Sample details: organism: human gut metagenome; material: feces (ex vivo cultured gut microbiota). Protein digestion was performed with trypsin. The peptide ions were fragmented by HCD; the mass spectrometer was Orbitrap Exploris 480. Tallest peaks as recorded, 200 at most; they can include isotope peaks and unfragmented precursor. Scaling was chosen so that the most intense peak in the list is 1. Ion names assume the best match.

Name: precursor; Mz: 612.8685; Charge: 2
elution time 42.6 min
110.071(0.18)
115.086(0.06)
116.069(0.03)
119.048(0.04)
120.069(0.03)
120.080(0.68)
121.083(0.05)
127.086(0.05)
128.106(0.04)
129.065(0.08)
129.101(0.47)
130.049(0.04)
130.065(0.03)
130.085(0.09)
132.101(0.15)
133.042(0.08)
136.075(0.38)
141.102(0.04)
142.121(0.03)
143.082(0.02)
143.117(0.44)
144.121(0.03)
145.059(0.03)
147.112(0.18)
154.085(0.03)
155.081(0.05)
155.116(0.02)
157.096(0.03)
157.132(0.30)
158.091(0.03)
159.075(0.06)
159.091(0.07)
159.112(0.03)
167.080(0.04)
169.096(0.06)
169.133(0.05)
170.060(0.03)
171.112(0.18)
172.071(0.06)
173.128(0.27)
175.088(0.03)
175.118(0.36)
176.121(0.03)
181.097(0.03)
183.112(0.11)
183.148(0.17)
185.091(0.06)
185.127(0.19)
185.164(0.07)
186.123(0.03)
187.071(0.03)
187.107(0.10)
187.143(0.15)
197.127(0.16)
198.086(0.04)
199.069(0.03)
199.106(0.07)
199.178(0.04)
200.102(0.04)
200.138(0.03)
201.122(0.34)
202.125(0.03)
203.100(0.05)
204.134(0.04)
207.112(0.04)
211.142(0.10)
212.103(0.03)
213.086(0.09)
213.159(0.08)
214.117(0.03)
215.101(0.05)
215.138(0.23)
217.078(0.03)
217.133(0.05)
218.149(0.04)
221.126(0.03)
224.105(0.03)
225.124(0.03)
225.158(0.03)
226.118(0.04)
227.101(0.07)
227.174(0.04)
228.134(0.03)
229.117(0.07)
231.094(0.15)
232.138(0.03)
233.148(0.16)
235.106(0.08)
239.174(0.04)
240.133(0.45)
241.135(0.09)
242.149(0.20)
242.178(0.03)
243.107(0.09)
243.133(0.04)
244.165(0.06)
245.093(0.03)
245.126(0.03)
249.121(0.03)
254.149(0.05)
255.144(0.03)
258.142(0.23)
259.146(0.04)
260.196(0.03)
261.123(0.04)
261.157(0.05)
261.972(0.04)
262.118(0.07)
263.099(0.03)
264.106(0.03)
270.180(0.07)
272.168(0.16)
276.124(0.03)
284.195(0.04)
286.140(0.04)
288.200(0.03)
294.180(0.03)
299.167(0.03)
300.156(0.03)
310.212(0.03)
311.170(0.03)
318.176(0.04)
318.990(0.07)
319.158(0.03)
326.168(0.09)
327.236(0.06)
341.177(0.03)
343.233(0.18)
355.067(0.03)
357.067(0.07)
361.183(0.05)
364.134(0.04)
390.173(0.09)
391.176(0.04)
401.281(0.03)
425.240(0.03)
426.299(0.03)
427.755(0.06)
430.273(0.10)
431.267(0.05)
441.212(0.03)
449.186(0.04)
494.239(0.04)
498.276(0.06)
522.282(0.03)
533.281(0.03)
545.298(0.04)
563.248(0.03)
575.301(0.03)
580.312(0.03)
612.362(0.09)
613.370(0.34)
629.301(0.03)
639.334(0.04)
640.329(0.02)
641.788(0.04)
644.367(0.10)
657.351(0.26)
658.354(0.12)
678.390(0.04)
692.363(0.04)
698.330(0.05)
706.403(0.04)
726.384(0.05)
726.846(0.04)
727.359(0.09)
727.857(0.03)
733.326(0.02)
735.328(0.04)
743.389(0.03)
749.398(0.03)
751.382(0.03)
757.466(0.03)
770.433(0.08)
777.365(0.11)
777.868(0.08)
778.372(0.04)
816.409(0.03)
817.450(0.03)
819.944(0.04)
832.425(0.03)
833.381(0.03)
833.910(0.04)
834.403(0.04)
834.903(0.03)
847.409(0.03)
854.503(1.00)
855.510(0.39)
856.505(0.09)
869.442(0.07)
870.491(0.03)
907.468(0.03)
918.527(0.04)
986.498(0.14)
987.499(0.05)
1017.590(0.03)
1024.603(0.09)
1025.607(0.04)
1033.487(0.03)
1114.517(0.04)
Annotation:
158.09 y1-NH3
173.13 a2
175.12 y1
176.12 y1 iso1
183.11 b2-H2O
201.12 b2
202.13 b2 iso1
240.13 b3-H2O
241.14 b3-H2O iso1
258.14 b3
259.15 b3 iso1
310.21 int(PIV)
425.24 int(PIVD)
427.76 y8^2
430.27 y4
545.30 y5
644.37 y6
854.50 y8
855.51 y8 iso1
1024.60 y10
1025.61 y10 iso1
Plausible peptides:
#1 VTGIPIVDLAAR: 0.99
Molecular formula: C55H97N15O16; Precursor mass error: -1.1 ppm; Explained intensity: 24%; Bonds covered: 7 of 11; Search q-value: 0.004; Observed mass: 1223.722 Da